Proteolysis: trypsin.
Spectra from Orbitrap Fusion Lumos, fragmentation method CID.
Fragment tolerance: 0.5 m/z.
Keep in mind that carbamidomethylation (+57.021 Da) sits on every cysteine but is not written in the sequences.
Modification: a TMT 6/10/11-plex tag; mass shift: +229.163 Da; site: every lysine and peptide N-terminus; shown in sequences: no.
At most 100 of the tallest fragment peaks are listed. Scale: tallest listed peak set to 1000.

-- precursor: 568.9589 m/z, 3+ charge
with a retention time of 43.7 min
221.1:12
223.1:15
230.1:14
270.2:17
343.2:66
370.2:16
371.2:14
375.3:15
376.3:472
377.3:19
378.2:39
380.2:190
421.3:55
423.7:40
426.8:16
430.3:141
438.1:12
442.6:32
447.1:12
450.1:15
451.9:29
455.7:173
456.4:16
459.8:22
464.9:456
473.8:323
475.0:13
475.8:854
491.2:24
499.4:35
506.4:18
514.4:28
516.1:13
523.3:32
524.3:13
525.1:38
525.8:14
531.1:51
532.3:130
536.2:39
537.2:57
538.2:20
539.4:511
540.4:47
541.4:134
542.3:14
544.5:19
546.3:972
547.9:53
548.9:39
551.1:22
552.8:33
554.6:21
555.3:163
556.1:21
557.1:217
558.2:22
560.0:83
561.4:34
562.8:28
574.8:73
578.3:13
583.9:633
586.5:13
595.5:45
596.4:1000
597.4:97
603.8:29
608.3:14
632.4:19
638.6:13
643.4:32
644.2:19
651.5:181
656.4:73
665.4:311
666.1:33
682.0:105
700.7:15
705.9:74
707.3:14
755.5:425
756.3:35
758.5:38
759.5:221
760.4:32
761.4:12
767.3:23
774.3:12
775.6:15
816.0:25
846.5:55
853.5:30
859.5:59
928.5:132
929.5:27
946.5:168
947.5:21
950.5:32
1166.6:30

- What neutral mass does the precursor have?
  A neutral mass of 1703.855 Da follows from (m/z − 1.00728) × 3.

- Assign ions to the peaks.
  y(1) (376.3); y(2) (539.4); y(3) (596.4); y(4) (759.5); y(5) (846.5); y(5)++ (423.7); b(2) (514.4); b(3) (643.4); b(4) (758.5); b(5) (859.5); b(5)++ (430.3); b(6) (946.5); b(6)++ (473.8); b(7)++ (555.3); b(8) (1166.6); b(8)++ (583.9); b(9)++ (665.4); b(6)-H2O (928.5); b(6)-H2O++ (464.9); b(7)-H2O++ (546.3); b(4)++ or y(4)++ (380.2); y(1) 13C (377.3); y(2) 13C (540.4); y(3) 13C (597.4); y(4) 13C (760.4)

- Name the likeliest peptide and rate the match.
  - HFEDTSYGYK (prob. 99%)

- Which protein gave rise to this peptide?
  Sestrin-1 (SESN1, Q9Y6P5), residues 328 to 337.

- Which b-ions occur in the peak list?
  b2, b3, b4, b5, b6, b7, b8 and b9.

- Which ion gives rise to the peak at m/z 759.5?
  Ion y(4) is the peak at m/z 759.5: the last 4 residues (YGYK), charge 1+.